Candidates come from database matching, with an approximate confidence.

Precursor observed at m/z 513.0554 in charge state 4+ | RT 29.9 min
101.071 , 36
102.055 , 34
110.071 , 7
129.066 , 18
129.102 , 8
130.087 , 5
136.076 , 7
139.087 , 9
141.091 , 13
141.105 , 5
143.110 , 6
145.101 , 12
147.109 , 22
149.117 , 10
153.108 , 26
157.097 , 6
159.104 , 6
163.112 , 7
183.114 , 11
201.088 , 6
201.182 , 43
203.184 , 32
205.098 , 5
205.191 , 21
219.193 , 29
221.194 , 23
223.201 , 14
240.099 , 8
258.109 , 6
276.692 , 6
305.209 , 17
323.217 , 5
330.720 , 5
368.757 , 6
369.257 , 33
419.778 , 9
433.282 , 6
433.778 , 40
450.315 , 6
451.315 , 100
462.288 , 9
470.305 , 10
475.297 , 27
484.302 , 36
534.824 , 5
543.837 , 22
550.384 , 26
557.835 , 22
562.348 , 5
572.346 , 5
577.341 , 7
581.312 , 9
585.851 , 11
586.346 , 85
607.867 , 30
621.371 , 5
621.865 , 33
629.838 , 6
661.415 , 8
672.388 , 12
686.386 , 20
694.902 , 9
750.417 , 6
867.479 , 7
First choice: [iTRAQ8plex]-K[iTRAQ8plex]ETFGAEQVK[iTRAQ8plex]
Confidence: confident
Competing matches: none
Modifications: an iTRAQ 8-plex tag on the N-terminus, an iTRAQ 8-plex tag on K1 and an iTRAQ 8-plex tag on K10
Molecular formula: C71[13C]21H153N22[15N]3O26
Monoisotopic mass: 2048.2034 Da
Matched intensity: 51%
Backbone bonds with an ion: 9 of 9
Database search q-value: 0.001
Observed mass: 2048.192 Da
Residues whose order the peaks leave open: none
Assigned peaks:
- imm. Q, 101.071
- imm. E, 102.055
- int GA, 129.066
- int EQ, 258.109
- cleaved tag, 305.209
- b1 2+, 369.257
- b2 2+, 433.778
- y1, 451.315
- b3-H2O 2+, 475.297
- b3 2+, 484.302
- y2, 550.384
- b4 2+, 557.835
- b5-H2O 2+, 577.341
- b5 2+, 586.346
- b6 2+, 621.865
- y3-NH3, 661.415
- b7 2+, 686.386
- b8 2+, 750.417

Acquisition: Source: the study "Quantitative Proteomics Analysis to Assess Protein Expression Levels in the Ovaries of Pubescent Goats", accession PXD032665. The sample analysed here came from Capra hircus. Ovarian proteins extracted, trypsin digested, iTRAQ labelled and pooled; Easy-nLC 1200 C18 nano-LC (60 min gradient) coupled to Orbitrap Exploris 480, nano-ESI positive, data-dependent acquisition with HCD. Sample details: strain: Anhui white goat; material: ovary; itraq mix: prepubertal and pubertal ovaries. The proteins had been digested by trypsin.